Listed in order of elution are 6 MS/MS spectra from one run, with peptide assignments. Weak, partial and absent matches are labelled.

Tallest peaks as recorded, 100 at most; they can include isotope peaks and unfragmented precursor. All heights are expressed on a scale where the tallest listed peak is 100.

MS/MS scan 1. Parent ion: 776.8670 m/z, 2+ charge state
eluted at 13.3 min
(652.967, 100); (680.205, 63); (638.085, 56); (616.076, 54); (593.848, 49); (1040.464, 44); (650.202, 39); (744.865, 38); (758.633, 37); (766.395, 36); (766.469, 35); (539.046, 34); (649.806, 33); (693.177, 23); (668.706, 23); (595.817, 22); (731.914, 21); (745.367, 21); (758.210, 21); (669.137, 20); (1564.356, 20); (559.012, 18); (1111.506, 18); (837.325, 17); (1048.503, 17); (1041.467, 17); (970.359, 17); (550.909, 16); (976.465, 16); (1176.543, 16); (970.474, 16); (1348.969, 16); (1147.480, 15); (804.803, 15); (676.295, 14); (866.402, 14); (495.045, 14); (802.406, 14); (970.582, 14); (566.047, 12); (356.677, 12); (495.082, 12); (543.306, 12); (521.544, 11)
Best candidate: AIQEASSGEM(+15.99)TREK
Reliability: possible
Peak assignments: y7 866.402 | y9 1040.464 | y10 1111.506 | y7-CH4SO 802.406 | y9-CH4SO 976.465 | y11-CH4SO 1176.543 | y12-NH3++ 676.295 | parent-CH4SO++ 744.865 | parent-CH4SO++ iso1 745.367 | y9 iso1 1041.467

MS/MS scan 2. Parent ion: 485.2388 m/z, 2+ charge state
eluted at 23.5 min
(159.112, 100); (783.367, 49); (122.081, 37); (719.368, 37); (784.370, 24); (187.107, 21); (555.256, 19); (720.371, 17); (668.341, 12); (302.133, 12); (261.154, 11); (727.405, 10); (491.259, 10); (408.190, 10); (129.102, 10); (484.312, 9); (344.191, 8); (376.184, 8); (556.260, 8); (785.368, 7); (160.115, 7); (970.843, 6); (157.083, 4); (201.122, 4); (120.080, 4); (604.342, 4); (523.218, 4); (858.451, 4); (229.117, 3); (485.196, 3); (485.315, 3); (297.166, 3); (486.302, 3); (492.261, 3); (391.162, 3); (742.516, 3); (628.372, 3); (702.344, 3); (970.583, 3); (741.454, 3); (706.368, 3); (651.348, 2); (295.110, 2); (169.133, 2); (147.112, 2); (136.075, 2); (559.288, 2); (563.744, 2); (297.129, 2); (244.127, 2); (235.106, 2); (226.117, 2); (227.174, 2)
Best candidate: SVDLFM(+15.99)NK
Reliability: confident
Modifications: oxidation on M6 | Elemental formula: C42H68N10O14S
Peak assignments: y1 147.112 | y2 261.154 | y3 408.190 | y4 555.256 | y5 668.341 | y6 783.367 | b2 187.107 | b3 302.133 | y1-H2O 129.102 | y2-NH3 244.127 | y3-CH4SO 344.191 | y3-NH3 391.162 | y4-CH4SO 491.259 | y5-CH4SO 604.342 | y6-CH4SO 719.368 | a2 159.112 | internal-DL-CO 201.122 | internal-DL 229.117 | internal-FM(+15.99) 295.110 | internal-DLF 376.184 | internal-DLFM(+15.99) 523.218 | F immonium 120.080 | a2 iso1 160.115 | y4-CH4SO iso1 492.261 | y4 iso1 556.260 | y6-CH4SO iso1 720.371 | y6 iso1 784.370 | y6 iso2 785.368

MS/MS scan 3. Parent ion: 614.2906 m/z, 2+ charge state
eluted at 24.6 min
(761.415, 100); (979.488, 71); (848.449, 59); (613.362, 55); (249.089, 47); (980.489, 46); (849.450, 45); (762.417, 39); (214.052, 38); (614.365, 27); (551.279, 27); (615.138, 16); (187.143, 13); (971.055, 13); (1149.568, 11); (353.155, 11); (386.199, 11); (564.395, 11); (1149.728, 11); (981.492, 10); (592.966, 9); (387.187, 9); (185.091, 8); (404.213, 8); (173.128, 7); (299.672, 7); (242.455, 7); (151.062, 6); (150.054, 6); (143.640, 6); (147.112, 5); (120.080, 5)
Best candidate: TM(+15.99)MSPLFQEK
Reliability: confident
Modifications: oxidation on M2 | Elemental formula: C53H86N12O17S2
Peak assignments: y1 147.112 | y3 404.213 | y4 551.279 | y6 761.415 | y7 848.449 | y8 979.488 | b2 249.089 | y3-H2O 386.199 | y3-NH3 387.187 | b2-CH4SO 185.091 | F immonium 120.080 | y6 iso1 762.417 | y7 iso1 849.450 | y8 iso1 980.489 | y8 iso2 981.492

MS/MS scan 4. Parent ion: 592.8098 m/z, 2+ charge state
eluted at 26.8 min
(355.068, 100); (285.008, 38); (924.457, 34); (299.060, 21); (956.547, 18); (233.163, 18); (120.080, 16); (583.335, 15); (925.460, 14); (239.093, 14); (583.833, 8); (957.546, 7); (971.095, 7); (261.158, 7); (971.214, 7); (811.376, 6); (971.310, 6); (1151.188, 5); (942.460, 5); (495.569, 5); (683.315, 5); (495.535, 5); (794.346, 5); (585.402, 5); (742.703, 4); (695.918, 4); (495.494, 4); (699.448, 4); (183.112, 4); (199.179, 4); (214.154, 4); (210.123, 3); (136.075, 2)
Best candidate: FLLQNQYMK
Reliability: probable
Modifications: none | Elemental formula: C55H85N13O14S
Peak assignments: y5 683.315 | y6 811.376 | y7 924.457 | b2 261.158 | y6-NH3 794.346 | a2 233.163 | F immonium 120.080 | Y immonium 136.075 | y7 iso1 925.460

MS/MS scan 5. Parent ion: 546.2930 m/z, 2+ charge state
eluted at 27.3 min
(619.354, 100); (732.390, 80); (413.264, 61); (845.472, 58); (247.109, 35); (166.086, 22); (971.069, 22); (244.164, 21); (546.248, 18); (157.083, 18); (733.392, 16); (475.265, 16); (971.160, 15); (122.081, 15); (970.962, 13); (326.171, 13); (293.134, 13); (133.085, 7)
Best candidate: VM(+15.99)LPDIYPK
Reliability: probable
Modifications: oxidation on M2 | Elemental formula: C51H82N10O14S
Peak assignments: y2 244.164 | y6 732.390 | y7 845.472 | b2 247.109 | internal-LPD 326.171 | y6 iso1 733.392

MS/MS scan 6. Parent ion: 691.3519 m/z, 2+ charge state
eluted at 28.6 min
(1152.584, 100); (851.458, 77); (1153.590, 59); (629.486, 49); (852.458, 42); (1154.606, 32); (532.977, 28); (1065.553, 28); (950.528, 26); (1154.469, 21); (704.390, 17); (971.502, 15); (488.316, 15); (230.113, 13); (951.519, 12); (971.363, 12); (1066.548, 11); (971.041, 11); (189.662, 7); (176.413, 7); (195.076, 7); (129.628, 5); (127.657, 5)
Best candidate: TQSDVFTDVLTR
Reliability: confident
Modifications: none | Elemental formula: C59H96N16O22
Peak assignments: y4 488.316 | y6 704.390 | y7 851.458 | y8 950.528 | y9 1065.553 | y10 1152.584 | b2 230.113 | y7 iso1 852.458 | y9 iso1 1066.548 | y10 iso1 1153.590

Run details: Sample organism: Spironucleus salmonicida. The study looks at the endocytic system of Giardia lamblia and related metamonads, including clathrin heavy chain (CHC) and light chain across lineages. For Spironucleus salmonicida, HA-tagged CHC interactors were identified by native (non-cross-linked) co-immunoprecipitation, with co-IPs from non-transgenic wild-type parasites as controls. Experimental condition: extract: native anti-HA co-immunoprecipitation eluate. Cleaved with trypsin. MS/MS acquired on Orbitrap Fusion Lumos.